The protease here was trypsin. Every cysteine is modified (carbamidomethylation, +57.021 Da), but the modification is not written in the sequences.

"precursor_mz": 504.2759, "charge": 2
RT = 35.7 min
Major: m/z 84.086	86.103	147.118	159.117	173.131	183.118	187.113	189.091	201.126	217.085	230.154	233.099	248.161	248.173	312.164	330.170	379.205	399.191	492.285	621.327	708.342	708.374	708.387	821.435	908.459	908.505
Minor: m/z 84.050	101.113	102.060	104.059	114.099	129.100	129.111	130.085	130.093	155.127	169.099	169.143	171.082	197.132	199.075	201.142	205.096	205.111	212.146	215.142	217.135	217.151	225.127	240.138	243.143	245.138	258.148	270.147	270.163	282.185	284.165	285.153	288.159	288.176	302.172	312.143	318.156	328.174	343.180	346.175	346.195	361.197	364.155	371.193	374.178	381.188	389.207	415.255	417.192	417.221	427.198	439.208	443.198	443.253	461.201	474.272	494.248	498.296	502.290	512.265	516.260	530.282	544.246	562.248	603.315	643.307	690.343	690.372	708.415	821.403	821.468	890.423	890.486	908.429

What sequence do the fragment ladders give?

The precursor has m/z 504.2759 and charge 2+, which gives a neutral mass of 1006.537 Da.

y ladder, starting at 19.018 for water plus a proton, read from the C-terminus:
y1 147.118: +128.100 = K
y2 248.161: +101.043 = T
y3 379.205: +131.044 = M
y4 492.285: +113.080 = L/I
y5 621.327: +129.042 = E
y6 708.374: +87.047 = S
Taking the last y ion from MH+ leaves 299.17 = a gap (could be L/I + W, in either order)

From a start of one proton (1.007), the b ions read from the N-terminal end:
b2 187.113: +186.106 = a gap (could be S + V, in either order)
b 516.260: +329.147 = a gap of unknown composition

Joining the ladders at b 187.113 and y 708.374: 113.06 = L/I

Result: (186.106 Da)LSELMTK, incomplete where a mass is shown. L stands for leucine or isoleucine, which have the same mass.

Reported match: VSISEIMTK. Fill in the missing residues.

- VS: calculated 186.100, observed 186.106
Peptide mass: 1006.537 Da (calculated).

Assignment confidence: almost certain, 99%
Ions assigned:
y1 147.118
y2 248.161
y3 379.205
y4 492.285
y5 621.327
y6 708.374
y7 821.435
y8 908.459
b2 187.113
b5 516.260
y1-H2O 129.100
y1-NH3 130.085
y2-H2O 230.154
y3-H2O 361.197
y4-H2O 474.272
y5-H2O 603.315
y5-H2O 2+ 302.172
y6-H2O 690.343
y6-NH3 2+ 346.175
y8-H2O 890.486
b2-H2O 169.099
b3-H2O 282.185
a2 159.117
internal SIS-H2O 270.147
internal SIS 288.159
internal ISE 330.170
internal EIM 374.178
internal SISE 417.192
internal ISEI 443.253
internal SEIM 461.201